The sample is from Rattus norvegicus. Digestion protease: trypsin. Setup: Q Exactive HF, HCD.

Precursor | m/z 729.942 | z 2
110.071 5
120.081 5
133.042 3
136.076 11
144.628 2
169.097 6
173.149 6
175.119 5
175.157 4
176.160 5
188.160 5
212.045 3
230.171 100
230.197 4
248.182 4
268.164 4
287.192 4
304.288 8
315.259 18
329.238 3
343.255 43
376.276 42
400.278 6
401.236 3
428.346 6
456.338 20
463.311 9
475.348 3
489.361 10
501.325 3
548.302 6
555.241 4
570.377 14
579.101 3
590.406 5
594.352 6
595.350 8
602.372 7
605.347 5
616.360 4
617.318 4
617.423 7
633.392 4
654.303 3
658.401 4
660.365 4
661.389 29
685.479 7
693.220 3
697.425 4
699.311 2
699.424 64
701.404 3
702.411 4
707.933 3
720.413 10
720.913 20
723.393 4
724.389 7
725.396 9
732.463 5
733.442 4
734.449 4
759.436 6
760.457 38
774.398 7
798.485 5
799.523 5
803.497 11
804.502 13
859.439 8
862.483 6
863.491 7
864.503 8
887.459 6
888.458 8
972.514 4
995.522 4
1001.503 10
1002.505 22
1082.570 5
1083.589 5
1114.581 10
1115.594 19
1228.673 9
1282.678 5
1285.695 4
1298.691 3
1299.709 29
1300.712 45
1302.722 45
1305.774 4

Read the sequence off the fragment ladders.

Precursor: m/z 729.942; charge: 2+; neutral mass: 1457.869 Da.

y ions, from the C-terminus, starting at water plus a proton (19.018):
y1 376.276: +357.258 = K(+229.16)
y3 602.372: +226.096 = possibly E + P (order not shown)
y4 699.424: +97.052 = P
y5 798.485: +99.061 = V
Gap from the last y ion to MH+: 660.39 = an unread stretch

b ladder as read from the N-terminus, with a proton (1.007) as the base:
b1 287.192: +286.185 = G with the terminal +229.16
b2 401.236: +114.044 = N
b3 548.302: +147.066 = F
b4 661.389: +113.087 = L/I
b5 760.457: +99.068 = V
b 1083.589: +323.132 = possibly H + W (order not shown)
End of the b ladder to MH+ - H2O: 357.28 = K(+229.16)

So far the sequence reads [TMT6plex]-GNFLVP[226.096]K[TMT6plex], with masses in place of the unread parts. Leu and Ile weigh the same, so both are written L.

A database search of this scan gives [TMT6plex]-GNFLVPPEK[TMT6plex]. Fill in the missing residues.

226.096 Da is PE, whose residues add up to 226.095.
The peptide's calculated mass is 1457.865 Da.

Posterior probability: 98%
Fragment ions:
| m/z | ion |
|---|---|
| 230.171 | tag ion |
| 699.424 | y4 |
| 376.276 | y1 |
| 760.457 | b5 |
| 661.389 | b4 |
| 602.372 | y3 |
| 548.302 | b3 |
| 1083.589 | b8 |
| 732.463 | a5 |
| 120.081 | immonium F |
| 798.485 | y5 |
| 287.192 | b1 |
| 633.392 | a4 |
| 401.236 | b2 |